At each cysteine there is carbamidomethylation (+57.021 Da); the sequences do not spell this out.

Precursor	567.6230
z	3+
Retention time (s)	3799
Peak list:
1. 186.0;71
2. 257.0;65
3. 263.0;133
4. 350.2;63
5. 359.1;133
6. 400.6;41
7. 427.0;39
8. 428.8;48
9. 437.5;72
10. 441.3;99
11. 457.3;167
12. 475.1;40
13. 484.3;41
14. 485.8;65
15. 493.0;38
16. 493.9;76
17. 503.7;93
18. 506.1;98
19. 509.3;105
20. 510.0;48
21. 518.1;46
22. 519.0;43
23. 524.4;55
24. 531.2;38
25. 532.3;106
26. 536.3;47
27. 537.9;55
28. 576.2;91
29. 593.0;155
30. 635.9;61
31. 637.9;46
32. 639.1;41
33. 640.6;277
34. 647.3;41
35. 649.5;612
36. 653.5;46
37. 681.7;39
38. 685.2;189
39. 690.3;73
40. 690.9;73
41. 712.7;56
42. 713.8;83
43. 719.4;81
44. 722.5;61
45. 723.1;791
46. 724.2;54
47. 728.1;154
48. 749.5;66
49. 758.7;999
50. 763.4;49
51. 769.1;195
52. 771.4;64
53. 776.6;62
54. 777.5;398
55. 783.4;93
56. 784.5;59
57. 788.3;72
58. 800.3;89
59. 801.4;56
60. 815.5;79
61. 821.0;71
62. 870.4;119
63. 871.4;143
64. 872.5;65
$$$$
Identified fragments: 441.3: y4, 800.3: y7, 457.3: y8 2+, 593.0: y10 2+, 649.5: y11 2+, 723.1: y12 2+, 758.7: y13 2+, 815.5: y14 2+, 257.0: b3, 788.3: b7, 728.1: b13 2+, 777.5: b14 2+, 783.4: y7-NH3, 640.6: y6 or y11-H2O 2+, 784.5: y7-NH3 iso1, 801.4: y7 iso1
Peptide candidates:
#1 ANAFLRDLCAKHGVE (confidence 99%)
PTMs: only the fixed ones | Formula: C73H117N23O22S | Theoretical neutral mass: 1699.8464 Da | Precursor mass error: +0.4 ppm | Share of listed intensity explained: 55% | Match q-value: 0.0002 | Source protein: Lysine--tRNA ligase, cytoplasmic (krs1, Q9UUE6) | Residues: 423-437 | Neutral mass: 1699.847 Da | Order taken from the database: R6-D7, C9-K11, H12-G13

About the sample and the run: Taxonomy: Schizosaccharomyces pombe OY26. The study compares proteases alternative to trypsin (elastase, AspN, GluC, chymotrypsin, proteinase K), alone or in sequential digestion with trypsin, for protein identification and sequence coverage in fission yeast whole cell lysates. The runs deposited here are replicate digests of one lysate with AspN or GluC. Experimental condition: strain: oy26; material: whole cell lysate; extract: in-gel digest with GluC. The sample was digested using Glu-C. For these measurements the instrument was LTQ Orbitrap Elite and fragmentation was done by CID. Low-resolution MS/MS; allow 0.5 m/z on fragment masses.